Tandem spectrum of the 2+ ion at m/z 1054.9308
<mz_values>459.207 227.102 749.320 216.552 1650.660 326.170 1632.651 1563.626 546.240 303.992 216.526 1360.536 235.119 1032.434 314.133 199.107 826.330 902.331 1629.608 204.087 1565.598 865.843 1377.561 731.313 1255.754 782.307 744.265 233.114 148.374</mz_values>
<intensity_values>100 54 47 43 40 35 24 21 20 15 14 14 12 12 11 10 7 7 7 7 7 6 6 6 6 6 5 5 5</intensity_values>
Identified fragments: 199.107: PE-CO internal; 227.102: PE internal; 233.114: y2; 235.119: b2; 314.133: SPE internal; 326.170: PEV internal; 459.207: y4; 546.240: y5; 731.313: b7-H2O; 749.320: b7; 782.307: b15²⁺; 865.843: b17-NH3²⁺; 1032.434: b10; 1360.536: y13; 1377.561: b13; 1563.626: b15; 1632.651: b16-H2O; 1650.660: b16
Top hit: HPEGQEAPGESEEDASPEVD, probable, 90%
Mods: none; Calculated monoisotopic mass: 2107.8454 Da; Explained intensity: 78%; Backbone bonds with an ion: 7 of 19; From protein: Secretogranin-1 (CHGB, P23389); Species: Bos taurus; Neutral mass: 2107.847 Da; Residues the ladder does not order: H1-P2, E3-A7, P8-E10, S11-E13, D14-A15, P17-E18, V19-D20

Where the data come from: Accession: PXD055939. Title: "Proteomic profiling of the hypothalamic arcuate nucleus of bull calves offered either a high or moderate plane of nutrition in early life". Derived from Bos taurus. Conditions of this sample: material: hypothalamic arcuate nucleus. Proteins were cut into peptides with trypsin. The peptide ions were fragmented by HCD; the mass spectrometer was Q Exactive HF.